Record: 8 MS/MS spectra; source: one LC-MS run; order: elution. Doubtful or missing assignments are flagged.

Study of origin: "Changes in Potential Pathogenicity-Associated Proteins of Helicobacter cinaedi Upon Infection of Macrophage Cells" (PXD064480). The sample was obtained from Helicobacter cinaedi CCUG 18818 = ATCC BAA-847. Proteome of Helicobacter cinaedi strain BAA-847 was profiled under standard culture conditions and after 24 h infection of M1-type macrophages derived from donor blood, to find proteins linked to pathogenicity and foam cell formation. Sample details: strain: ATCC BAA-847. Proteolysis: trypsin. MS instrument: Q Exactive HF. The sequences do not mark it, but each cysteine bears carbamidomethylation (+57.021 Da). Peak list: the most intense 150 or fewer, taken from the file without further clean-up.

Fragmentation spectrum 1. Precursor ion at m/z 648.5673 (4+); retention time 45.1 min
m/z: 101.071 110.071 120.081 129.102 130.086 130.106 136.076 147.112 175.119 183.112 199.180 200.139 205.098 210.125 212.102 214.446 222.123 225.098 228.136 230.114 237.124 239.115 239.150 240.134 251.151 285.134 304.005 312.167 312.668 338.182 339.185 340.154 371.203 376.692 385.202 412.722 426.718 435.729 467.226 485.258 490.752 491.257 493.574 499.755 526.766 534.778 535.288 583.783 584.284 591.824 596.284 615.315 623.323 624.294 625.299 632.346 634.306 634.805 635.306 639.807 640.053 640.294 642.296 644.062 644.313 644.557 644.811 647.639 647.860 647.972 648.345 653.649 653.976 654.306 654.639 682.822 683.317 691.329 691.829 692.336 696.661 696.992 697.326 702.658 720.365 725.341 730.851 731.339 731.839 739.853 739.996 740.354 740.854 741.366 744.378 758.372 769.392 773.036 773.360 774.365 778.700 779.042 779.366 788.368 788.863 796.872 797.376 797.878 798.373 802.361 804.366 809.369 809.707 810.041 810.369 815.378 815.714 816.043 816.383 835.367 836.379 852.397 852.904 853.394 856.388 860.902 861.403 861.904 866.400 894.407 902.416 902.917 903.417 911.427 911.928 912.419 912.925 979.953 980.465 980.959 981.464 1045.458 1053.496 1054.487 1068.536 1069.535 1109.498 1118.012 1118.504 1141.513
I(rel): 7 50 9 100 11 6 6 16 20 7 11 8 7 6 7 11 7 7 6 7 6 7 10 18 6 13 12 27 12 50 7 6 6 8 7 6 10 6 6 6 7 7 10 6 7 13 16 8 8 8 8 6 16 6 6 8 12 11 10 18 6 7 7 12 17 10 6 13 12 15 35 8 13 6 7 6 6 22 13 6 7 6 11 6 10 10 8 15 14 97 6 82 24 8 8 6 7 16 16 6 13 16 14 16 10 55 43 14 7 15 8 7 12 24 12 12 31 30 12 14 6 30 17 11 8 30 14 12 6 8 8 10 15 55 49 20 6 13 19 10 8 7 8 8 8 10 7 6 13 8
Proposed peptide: KQVEFHTQNPNTNSLNDREYR selected as M+1, high
Calculated mass: 2589.2320 Da; Matched intensity: 59%
Identified fragments: 101.071: Imm-Q | 110.071: Imm-H | 120.081: b2-H2O++ | 136.076: Imm-Y | 175.119: y1 | 200.139: internal QV-CO | 212.102: internal NP | 228.136: internal QV | 230.114: internal TQ | 239.115: internal HT | 239.150: b2-H2O | 240.134: b2-NH3 | 285.134: internal FH | 312.167: y4++ | 312.668: y4++ 13C | 338.182: y2 | 339.185: y2 13C | 376.692: b6-NH3++ | 385.202: b6++ | 426.718: b7-H2O++ | 435.729: b7++ | 467.226: y3 | 490.752: b8-H2O++ | 491.257: b8-H2O++ 13C | 493.574: y12+++ | 499.755: b8++ | 526.766: y8++ | 583.783: y9++ | 584.284: y9++ 13C | 615.315: b5-NH3 | 623.323: y4 | 625.299: y10-H2O++ | 632.346: b5 | 634.306: y10++ | 634.805: y10++ 13C | 635.306: y10++ 13C2 | 644.062: prec-NH3++++ | 644.313: prec-NH3++++ 13C | 653.649: y16+++ | 682.822: y11-NH3++ | 683.317: y11-NH3++ 13C | 691.329: y11++ | 691.829: y11++ 13C | 692.336: y11++ 13C2 | 702.658: y17+++ | 730.851: y12-H2O++ | 731.339: y12-NH3++ | 731.839: y12-NH3++ 13C | 739.853: y12++ | 740.354: y12++ 13C | 740.854: y12++ 13C2 | 769.392: b6 | 778.700: y19+++ | 779.042: y19+++ 13C | 788.368: y13-NH3++ | 788.863: y13-NH3++ 13C | 796.872: y13++ | 797.376: y13++ 13C | 797.878: y13++ 13C2 | 798.373: y13++ 13C3 | 804.366: b14-H2O++ | 835.367: y6-NH3 | 852.397: y6 | 853.394: y6 13C | 860.902: y14++ | 861.403: y14++ 13C | 861.904: y14++ 13C2 | 902.416: y15-H2O++ | 902.917: y15-NH3++ | 903.417: y15-NH3++ 13C | 911.427: y15++ | 911.928: y15++ 13C | 979.953: y16++ | 1053.496: y17++ | 1109.498: y18-NH3++ | 1118.012: y18++ | 1118.504: b19-NH3++

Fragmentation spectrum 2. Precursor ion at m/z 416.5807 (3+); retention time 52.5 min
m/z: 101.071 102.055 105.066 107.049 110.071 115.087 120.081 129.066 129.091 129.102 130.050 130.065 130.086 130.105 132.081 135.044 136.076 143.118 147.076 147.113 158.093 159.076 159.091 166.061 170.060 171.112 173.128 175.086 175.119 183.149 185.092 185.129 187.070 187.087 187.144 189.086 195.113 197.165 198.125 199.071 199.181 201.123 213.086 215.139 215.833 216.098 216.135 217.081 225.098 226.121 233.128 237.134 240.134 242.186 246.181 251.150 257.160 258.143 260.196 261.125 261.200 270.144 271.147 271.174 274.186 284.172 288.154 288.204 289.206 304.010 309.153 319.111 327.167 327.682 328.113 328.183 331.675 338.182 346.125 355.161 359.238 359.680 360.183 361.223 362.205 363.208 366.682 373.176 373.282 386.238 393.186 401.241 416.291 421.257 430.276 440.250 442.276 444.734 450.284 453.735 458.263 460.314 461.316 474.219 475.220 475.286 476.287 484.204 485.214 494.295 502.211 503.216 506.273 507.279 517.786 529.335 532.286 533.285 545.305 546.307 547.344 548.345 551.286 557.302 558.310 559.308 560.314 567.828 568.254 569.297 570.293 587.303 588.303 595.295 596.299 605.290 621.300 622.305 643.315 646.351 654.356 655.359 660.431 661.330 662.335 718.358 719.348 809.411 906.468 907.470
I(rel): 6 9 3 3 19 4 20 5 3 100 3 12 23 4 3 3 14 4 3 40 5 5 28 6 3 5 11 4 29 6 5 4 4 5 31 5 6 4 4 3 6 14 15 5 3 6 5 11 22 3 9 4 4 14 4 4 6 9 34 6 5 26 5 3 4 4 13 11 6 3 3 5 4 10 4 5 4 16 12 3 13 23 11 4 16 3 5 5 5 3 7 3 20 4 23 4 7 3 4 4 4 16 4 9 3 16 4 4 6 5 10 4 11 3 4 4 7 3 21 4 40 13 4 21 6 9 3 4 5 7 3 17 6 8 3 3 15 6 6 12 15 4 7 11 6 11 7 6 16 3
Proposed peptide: IKSEEISSIIK selected as M+1, high
Calculated mass: 1245.7180 Da; Matched intensity: 35%
Identified fragments: 102.055: Imm-E | 129.102: y1-H2O | 130.086: y1-NH3 | 147.113: y1 | 187.144: y3++ | 242.186: b2 | 260.196: y2 | 261.200: y2 13C | 270.144: internal ISS-H2O | 271.147: internal ISS-H2O 13C | 288.154: internal ISS | 328.113: internal SEE-H2O | 346.125: internal SEE | 373.282: y3 | 386.238: y7-H2O++ | 401.241: internal ISSI | 440.250: b4-H2O | 458.263: b4 | 460.314: y4 | 461.316: y4 13C | 474.219: internal KSEE | 475.220: internal KSEE 13C | 529.335: y5-H2O | 547.344: y5 | 548.345: y5 13C | 559.308: a5 | 560.314: a5 13C | 569.297: b5-H2O | 587.303: b5 | 588.303: b5 13C | 660.431: y6

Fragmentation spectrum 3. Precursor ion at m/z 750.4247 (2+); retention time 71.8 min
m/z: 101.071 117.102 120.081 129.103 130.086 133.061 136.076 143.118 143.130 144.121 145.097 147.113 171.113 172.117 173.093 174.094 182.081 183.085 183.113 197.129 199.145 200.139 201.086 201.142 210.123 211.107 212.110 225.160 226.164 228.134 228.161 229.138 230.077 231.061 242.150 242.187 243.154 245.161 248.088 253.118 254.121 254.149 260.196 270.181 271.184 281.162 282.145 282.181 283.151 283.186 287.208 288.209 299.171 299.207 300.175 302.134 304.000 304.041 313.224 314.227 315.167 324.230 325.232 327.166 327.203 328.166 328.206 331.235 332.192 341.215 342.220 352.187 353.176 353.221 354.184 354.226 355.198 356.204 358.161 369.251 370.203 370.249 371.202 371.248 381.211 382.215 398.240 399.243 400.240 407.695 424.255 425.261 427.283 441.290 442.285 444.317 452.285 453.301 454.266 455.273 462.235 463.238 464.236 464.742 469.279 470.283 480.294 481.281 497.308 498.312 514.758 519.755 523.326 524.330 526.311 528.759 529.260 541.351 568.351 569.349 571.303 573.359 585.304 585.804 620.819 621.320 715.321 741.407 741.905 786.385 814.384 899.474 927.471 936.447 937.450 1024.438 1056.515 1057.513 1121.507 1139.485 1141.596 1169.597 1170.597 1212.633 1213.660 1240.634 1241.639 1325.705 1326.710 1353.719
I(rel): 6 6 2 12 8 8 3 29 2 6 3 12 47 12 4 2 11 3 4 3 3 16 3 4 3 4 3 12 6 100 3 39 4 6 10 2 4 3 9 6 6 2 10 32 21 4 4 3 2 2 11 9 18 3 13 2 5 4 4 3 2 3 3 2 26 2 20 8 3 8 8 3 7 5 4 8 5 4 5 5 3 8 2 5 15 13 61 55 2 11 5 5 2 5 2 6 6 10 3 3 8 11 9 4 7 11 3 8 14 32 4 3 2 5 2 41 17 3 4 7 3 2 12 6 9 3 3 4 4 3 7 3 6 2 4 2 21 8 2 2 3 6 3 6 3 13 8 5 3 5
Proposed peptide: unidentified

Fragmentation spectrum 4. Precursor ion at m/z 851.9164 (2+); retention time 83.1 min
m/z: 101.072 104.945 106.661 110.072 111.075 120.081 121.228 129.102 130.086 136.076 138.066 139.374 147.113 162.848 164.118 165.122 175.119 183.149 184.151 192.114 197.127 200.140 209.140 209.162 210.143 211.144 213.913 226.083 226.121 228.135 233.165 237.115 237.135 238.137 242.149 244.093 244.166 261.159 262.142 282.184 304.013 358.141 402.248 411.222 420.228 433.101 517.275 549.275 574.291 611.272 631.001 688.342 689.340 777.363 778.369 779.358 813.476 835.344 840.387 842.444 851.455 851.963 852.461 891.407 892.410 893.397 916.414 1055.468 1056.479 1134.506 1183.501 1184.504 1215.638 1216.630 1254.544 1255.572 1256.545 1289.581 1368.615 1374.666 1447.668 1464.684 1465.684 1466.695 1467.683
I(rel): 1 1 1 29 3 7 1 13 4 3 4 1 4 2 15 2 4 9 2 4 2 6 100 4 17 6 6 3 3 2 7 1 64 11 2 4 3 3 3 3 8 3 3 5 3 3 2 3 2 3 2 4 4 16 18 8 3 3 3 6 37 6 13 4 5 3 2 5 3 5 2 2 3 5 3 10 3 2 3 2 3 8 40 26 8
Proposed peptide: no peptide assigned

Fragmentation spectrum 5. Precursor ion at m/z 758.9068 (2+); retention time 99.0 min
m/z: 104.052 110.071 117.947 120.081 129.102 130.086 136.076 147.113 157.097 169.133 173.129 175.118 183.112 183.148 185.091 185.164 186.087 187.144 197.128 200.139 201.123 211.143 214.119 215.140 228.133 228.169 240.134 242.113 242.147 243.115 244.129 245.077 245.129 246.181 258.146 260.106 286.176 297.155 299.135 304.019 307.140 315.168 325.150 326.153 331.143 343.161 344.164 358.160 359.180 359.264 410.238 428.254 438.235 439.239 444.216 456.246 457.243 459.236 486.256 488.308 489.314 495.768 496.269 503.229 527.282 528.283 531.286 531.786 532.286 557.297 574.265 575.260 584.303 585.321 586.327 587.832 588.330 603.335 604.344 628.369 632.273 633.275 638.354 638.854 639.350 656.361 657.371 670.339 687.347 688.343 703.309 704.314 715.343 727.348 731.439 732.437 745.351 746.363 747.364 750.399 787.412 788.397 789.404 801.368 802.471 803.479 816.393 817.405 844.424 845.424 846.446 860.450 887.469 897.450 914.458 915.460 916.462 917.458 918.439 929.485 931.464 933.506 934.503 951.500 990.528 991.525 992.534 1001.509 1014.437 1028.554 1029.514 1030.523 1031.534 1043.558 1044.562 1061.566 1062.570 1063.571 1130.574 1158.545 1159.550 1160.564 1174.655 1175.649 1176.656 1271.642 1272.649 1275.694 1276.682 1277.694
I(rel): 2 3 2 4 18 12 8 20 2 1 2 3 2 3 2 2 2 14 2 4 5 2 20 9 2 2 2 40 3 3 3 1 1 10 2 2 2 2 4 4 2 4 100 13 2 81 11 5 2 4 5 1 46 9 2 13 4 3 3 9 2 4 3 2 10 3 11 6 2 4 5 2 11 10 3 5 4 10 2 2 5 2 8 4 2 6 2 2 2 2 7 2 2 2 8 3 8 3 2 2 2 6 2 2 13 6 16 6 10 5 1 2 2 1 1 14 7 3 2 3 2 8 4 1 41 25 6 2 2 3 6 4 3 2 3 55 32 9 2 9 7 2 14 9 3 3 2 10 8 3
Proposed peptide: none found

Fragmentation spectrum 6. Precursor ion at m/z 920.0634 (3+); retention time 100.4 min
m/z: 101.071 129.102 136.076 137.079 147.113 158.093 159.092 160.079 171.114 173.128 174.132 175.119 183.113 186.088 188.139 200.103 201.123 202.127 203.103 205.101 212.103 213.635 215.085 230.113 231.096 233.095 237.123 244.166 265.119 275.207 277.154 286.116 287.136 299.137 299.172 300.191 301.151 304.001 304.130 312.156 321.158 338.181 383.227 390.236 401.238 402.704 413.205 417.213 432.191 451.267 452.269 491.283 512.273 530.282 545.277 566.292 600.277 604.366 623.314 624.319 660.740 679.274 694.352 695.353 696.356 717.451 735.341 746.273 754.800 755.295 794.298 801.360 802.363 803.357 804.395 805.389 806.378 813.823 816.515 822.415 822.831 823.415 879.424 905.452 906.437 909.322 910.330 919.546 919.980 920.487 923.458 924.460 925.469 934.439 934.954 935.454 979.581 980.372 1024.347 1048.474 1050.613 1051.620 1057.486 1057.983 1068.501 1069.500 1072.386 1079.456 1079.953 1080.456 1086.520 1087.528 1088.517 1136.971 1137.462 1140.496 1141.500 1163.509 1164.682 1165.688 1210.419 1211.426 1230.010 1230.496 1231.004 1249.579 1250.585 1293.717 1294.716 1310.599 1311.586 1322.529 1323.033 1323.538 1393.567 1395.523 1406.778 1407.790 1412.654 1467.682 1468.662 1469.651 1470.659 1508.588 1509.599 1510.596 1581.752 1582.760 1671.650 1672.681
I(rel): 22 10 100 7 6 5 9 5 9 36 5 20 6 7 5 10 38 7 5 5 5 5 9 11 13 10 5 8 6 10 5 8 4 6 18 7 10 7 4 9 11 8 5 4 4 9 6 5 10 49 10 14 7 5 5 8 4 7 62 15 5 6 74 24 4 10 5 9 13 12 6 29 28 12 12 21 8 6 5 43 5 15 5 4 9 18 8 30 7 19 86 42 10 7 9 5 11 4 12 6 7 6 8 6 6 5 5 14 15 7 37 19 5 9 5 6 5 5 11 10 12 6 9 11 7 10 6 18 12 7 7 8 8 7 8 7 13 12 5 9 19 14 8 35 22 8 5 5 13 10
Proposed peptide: no reliable match
A peptide near this m/z would explain some peaks: MTAQLENAYVLLTDKK (2+, m/z 919.49): 147.113: y1 | 233.095: b2 | 275.207: y2 | 304.130: b3 | 390.236: y3 | 432.191: b4 | 491.283: y4 | 545.277: b5 | 604.366: y5 | 717.451: y6 | 816.515: y7 | 979.581: y8 | 1050.613: y9

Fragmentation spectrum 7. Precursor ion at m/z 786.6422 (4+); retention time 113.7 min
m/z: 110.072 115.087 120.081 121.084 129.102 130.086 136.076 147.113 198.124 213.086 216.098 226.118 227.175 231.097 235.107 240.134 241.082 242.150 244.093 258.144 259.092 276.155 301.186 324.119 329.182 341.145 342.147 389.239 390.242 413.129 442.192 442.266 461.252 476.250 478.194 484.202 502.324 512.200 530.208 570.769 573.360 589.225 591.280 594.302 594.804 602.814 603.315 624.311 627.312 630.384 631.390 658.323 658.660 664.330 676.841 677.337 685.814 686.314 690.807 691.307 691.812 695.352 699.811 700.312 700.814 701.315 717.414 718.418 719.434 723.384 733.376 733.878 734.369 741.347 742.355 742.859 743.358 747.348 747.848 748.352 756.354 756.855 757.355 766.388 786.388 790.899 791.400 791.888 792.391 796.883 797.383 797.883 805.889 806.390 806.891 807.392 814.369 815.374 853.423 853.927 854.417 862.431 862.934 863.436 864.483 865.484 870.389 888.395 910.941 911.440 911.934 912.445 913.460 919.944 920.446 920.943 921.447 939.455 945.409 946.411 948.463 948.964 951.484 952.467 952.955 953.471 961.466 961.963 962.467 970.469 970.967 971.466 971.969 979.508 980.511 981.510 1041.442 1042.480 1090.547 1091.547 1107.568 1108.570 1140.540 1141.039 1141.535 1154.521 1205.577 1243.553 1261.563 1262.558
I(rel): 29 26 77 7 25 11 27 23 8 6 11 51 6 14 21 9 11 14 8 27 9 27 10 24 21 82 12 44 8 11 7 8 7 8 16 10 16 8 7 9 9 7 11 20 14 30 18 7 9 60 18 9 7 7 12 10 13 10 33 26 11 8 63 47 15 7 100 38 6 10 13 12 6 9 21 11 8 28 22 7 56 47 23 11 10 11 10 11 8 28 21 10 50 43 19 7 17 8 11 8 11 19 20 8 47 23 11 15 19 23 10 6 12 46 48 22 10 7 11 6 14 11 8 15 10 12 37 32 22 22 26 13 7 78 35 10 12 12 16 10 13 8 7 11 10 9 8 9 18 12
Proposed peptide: unidentified
A peptide near this m/z would explain some peaks: YGENPHQSGALYEFASFWQK (3+, m/z 787.03): 147.113: y1 | 461.252: y3 | 695.352: y5 | 766.388: y6 | 913.460: y7 | 1041.442: b10 | 1154.521: b11

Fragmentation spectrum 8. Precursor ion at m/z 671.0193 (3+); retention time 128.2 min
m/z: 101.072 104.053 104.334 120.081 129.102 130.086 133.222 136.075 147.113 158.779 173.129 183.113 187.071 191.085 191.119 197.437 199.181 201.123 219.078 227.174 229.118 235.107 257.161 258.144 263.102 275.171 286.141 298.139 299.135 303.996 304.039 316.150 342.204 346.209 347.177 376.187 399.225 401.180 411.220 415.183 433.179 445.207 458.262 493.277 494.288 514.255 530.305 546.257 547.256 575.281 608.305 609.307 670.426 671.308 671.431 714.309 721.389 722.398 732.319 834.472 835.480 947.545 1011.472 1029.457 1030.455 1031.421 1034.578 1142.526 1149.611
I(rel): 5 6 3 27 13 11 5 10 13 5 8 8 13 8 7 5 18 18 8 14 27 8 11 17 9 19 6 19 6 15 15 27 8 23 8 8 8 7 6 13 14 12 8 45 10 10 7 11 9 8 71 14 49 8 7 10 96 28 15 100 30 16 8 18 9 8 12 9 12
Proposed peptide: unknown